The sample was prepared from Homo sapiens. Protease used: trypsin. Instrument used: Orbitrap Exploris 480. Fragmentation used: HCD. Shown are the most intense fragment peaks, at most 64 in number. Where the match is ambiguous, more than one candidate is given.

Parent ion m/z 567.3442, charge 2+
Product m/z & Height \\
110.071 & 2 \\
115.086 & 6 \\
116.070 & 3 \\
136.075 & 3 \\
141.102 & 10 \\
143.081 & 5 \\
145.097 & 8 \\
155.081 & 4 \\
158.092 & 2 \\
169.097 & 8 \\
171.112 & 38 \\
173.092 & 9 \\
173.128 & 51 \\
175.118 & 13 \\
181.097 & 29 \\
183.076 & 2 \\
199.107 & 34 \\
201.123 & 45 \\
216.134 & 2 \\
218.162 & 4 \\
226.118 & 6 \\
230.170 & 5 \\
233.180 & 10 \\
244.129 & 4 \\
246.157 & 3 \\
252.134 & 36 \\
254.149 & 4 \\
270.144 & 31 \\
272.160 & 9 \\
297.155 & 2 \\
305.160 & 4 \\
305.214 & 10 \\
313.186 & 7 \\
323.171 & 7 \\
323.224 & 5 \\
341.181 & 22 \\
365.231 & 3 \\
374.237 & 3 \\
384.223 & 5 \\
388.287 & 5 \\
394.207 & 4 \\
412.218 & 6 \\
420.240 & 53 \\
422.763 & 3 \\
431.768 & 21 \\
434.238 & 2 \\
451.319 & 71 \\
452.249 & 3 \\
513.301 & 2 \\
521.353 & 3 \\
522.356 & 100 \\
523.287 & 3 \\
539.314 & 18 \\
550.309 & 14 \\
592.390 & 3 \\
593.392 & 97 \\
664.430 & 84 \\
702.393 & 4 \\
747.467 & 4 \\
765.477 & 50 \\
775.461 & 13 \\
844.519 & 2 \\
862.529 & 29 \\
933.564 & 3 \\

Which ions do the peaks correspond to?
115.086 [int AA-CO]; 141.102 [int AP-CO]; 143.081 [int AA]; 145.097 [int TA-CO]; 155.081 [int TA-H2O]; 169.097 [int AP]; 171.112 [int PT-CO]; 173.092 [int TA]; 173.128 [a2]; 181.097 [int PT-H2O]; 199.107 [int PT]; 201.123 [b2]; 226.118 [int TAA-H2O]; 244.129 [int TAA]; 252.134 [int APT-H2O]; 254.149 [b3-H2O]; 270.144 [int APT]; 272.160 [b3]; 305.214 [tag ion]; 341.181 [int APTA]; 374.237 [y5-H2O^2]; 412.218 [int PTAAA]; 422.763 [y6-H2O^2]; 431.768 [y6^2]; 451.319 [y1]; 452.249 [b5-H2O]; 522.356 [y2]; 523.287 [b6-H2O]; 593.392 [y3]; 664.430 [y4]; 747.467 [y5-H2O]; 765.477 [y5]; 844.519 [y6-H2O]; 862.529 [y6]; 933.564 [y7]

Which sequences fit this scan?
1) SLAPTAAAK[TMTpro]	99%

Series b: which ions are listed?
b2 and b3.

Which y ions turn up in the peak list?
y1, y2, y3, y4, y5, y6 and y7.

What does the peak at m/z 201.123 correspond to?
m/z 201.123 is labelled b2, which refers to the first 2 residues (SL), charge 1+.